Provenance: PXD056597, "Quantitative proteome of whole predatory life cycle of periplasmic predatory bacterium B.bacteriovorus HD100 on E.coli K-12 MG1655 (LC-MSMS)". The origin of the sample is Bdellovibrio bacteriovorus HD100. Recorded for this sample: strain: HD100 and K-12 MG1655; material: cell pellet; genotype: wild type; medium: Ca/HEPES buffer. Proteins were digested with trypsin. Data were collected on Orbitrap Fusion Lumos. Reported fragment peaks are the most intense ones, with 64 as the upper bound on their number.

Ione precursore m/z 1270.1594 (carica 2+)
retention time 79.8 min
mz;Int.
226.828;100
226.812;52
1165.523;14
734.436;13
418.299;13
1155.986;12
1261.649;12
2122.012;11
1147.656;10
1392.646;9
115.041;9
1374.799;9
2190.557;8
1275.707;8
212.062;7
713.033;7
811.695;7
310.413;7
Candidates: {"(tmtpro)-LQSTVSNIQVSVENMSAANSR": "90%"}
Calculated mass: 2538.3033 Da
Error: +0.4 ppm
Share of listed intensity explained: 32%
Bond coverage: 5 of 20
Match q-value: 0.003
Protein's organism: Bdellovibrio bacteriovorus
Precursor neutral mass: 2538.304 Da
Fragment ions: 418.299 -> b1, 734.436 -> b4, 1147.656 -> b8, 1165.523 -> y11, 1261.649 -> precursor-NH3(2+), 1275.707 -> b9, 1374.799 -> b10, 1392.646 -> y13, 2122.012 -> y20